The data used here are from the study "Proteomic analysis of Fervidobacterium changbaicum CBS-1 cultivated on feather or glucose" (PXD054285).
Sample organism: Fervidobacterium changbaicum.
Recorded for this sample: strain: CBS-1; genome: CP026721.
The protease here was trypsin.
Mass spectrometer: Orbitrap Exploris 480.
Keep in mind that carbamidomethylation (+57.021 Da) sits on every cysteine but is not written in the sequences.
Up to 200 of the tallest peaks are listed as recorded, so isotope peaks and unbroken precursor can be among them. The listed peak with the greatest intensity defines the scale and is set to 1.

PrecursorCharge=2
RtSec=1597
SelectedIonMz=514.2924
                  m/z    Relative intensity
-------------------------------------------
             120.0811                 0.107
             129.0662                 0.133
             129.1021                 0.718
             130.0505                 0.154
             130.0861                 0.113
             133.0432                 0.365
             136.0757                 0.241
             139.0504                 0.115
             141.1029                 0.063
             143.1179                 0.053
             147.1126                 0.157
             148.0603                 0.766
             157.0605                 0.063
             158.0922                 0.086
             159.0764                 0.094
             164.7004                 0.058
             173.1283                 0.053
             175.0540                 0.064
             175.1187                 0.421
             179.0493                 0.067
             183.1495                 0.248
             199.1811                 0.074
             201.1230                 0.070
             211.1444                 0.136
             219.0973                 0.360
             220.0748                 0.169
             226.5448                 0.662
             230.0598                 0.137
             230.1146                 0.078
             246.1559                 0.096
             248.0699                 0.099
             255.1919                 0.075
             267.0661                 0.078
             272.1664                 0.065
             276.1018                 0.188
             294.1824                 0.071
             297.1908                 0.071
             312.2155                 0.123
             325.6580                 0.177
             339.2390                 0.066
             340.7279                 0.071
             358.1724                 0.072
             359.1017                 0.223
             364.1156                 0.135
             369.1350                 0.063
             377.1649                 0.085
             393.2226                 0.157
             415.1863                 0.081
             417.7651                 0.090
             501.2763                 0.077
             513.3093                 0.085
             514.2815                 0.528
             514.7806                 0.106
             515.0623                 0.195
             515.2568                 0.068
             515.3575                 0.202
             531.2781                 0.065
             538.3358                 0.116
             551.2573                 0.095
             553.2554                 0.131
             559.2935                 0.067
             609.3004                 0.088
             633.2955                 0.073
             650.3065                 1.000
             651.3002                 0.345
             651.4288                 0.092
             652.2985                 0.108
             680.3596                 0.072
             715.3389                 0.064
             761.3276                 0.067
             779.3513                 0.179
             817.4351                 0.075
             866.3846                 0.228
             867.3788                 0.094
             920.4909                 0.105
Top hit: PLKQAITGAE (99%)
Elemental formula: C45H78N12O15
Calculated mass: 1026.5710 Da
Precursor error: -0.7 ppm
Intensity explained: 16%
Cleavages seen: 6 of 9
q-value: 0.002
Neutral mass: 1026.570 Da
Order not fixed by the main ion series: P1-L2, Q4-A5, T7-G8
Assigned peaks: y1-H2O = 130.05; y1 = 148.06; a2 = 183.15; b2 = 211.14; y2 = 219.10; b3 = 339.24; y4 = 377.16; b5 = 538.34; y8 = 817.44